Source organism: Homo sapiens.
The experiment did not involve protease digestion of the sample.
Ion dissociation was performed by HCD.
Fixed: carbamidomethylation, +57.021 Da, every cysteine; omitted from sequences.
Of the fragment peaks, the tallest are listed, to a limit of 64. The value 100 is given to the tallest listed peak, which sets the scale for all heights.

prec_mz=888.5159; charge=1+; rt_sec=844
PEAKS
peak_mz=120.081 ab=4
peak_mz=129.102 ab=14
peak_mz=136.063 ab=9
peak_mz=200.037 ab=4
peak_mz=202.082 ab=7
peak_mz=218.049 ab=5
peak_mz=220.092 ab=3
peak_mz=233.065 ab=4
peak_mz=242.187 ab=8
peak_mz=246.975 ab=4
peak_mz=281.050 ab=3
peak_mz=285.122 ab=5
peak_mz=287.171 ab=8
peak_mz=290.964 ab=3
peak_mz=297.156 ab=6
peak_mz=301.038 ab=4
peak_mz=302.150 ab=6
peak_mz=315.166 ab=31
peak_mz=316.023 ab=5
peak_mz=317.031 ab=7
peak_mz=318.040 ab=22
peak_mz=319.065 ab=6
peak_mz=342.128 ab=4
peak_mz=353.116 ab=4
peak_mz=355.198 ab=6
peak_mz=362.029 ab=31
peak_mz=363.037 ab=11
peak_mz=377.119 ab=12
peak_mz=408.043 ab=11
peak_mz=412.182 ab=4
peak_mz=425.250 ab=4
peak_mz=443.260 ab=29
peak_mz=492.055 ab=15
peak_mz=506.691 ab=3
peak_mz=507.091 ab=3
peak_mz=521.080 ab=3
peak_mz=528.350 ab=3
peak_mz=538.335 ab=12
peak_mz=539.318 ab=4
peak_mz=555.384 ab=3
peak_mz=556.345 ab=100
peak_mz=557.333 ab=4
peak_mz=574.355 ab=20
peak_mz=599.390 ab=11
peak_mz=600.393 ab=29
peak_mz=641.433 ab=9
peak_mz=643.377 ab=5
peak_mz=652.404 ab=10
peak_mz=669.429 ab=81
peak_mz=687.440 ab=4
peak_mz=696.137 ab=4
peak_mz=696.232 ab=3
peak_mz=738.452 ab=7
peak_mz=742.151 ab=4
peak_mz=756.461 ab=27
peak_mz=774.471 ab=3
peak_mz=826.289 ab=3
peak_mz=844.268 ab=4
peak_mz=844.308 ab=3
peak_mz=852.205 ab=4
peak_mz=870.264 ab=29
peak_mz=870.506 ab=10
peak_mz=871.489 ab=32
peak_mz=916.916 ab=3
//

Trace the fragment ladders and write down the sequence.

Since the precursor at m/z 888.5159 has charge 1+, its neutral mass is 887.509 Da.

y-ion ladder, read starting at the C-terminus, from H2O plus a proton (19.018):
y2 220.092: +201.074 = a mass that would fit N + S
y 574.355: +354.263 = a stretch of undetermined residues
y 687.440: +113.085 = L/I
y 774.471: +87.031 = S
What is left from the last y ion to MH+: 114.04 = N

b series, N-terminal residue first, counted from a proton (1.007):
b2 202.082: +201.075 = a mass that would fit N + S
b3 315.166: +113.084 = L/I
b4 443.260: +128.094 = K
b5 556.345: +113.085 = L/I
b6 669.429: +113.084 = L/I
b7 756.461: +87.032 = S
Step from the last b ion to MH+ less water: 114.04 = N

Match: NSLKIISN, calculated mass 887.508 Da. Note that the steps do not separate L from I.

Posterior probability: 99%
Peaks accounted for: 556.345 b5+; 669.429 b6+; 871.489 precursor-NH3+; 315.166 b3+; 443.260 b4+; 756.461 b7+; 574.355 y5+; 538.335 b5-H2O+; 652.404 b6-NH3+; 870.506 precursor-H2O+; 641.433 a6+; 242.187 int(LK); 287.171 a3+; 202.082 b2+; 738.452 b7-H2O+; 687.440 y6+; 539.318 b5-NH3+; 425.250 b4-H2O+; 557.333 y5-NH3+; 528.350 a5+; 774.471 y7+; 220.092 y2+